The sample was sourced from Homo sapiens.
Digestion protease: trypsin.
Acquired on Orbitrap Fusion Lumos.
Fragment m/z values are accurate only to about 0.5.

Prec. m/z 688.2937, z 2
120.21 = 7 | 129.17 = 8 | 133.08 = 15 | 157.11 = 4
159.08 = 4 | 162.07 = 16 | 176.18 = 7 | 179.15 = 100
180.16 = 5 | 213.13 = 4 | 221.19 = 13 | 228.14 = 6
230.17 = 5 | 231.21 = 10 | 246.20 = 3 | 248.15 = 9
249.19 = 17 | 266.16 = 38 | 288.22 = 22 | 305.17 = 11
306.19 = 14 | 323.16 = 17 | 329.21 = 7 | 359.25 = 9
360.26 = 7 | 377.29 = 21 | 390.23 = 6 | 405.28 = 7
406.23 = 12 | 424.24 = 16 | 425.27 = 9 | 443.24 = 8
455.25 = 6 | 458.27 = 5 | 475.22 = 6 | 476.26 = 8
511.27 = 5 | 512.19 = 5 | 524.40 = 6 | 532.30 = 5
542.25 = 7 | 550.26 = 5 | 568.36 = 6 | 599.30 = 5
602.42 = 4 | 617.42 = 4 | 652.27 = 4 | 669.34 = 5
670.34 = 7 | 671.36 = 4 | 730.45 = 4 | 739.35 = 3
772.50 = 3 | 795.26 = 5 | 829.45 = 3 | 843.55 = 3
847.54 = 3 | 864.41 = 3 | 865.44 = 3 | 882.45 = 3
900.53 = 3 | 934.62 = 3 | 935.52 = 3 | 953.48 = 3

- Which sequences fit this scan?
  FTGVASGSTGSTGSC[+57.0215]
How sure: 0.99

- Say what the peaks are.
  {"y1-NH3": 162.07, "y1": 179.15, "a2": 221.19, "b2-H2O": 231.21, "y2-H2O": 248.15, "b2": 249.19, "y2": 266.16, "b3-H2O": 288.22, "y3-H2O": 305.17, "b3": 306.19, "y3": 323.16, "a4": 377.29, "b4": 405.28, "y4-H2O": 406.23, "y4": 424.24, "b5-H2O": 458.27, "b5": 476.26, "y5": 511.27, "y6-H2O": 550.26, "y6": 568.36, "b7-H2O": 602.42, "y7": 669.34, "y9-H2O": 795.26, "b10-H2O": 847.54, "b10": 865.44, "y10-H2O": 882.45, "y10": 900.53, "y11-H2O": 953.48}

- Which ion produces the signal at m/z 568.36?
  The identity of the m/z 568.36 peak is y6: the last 6 residues (GSTGSC), charge 1+.

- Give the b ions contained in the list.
  b2, b3, b4, b5 and b10.